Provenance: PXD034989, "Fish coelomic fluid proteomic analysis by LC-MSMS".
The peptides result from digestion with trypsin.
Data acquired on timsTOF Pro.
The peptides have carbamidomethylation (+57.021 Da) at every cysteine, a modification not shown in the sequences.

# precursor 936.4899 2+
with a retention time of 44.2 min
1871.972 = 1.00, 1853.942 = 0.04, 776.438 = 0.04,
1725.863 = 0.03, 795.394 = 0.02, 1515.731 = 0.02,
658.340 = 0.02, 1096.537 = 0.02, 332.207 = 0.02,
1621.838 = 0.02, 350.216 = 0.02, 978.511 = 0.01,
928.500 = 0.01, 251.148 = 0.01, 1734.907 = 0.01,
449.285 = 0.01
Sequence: HLVVNNVAMVHDDAPLK (99%)
PTMs: none
Formula: C82H134N24O24S
Share of listed intensity explained: 96%
Bond coverage: 10 of 16
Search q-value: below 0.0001
Neutral mass: 1870.965 Da
Residues the ladder does not order: N5-V7, A8-M9, D12-A14, P15-L16
Annotated peaks: 658.340: y6, 795.394: y7, 1096.537: y10, 1621.838: y15, 1734.907: y16, 251.148: b2, 350.216: b3, 449.285: b4, 776.438: b7, 978.511: b9, 1515.731: b14, 1725.863: b16, 332.207: b3-H2O, 1871.972: precursor